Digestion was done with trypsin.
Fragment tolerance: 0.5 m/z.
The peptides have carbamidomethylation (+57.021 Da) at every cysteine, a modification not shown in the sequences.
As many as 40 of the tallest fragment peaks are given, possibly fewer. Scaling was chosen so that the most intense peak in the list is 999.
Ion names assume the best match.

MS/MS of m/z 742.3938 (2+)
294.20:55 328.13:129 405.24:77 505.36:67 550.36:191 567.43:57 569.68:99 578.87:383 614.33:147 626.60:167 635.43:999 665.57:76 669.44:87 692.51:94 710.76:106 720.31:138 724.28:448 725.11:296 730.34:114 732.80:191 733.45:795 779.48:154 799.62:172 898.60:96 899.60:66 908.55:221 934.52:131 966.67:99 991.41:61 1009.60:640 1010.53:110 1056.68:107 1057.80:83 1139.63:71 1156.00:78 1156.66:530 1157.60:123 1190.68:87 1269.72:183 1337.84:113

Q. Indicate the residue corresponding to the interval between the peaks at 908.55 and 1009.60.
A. Delta = 101.05; match: threonine (T) (residue mass 101.05).

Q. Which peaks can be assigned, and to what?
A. 294.20 -> y2 +FK, 550.36 -> y4 +KQ, 665.57 -> y5 +D, 779.48 -> y6 +N, 908.55 -> y7 +E, 1009.60 -> y8 +T, 505.36 -> y8++, 1156.66 -> y9 +F, 578.87 -> y9++, 1269.72 -> y10 +L, 635.43 -> y10++, 934.52 -> b8, 1190.68 -> b10 +KQ, 1337.84 -> b11 +F, 669.44 -> b11++, 405.24 -> y3-NH3, 991.41 -> y8-H2O, 1139.63 -> y9-NH3, 626.60 -> y10-H2O++, 733.45 -> parent-H2O++, 1010.53 -> y8 13C, 1157.60 -> y9 13C

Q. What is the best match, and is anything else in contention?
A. {"TLLFTENDKQFK": 0.99}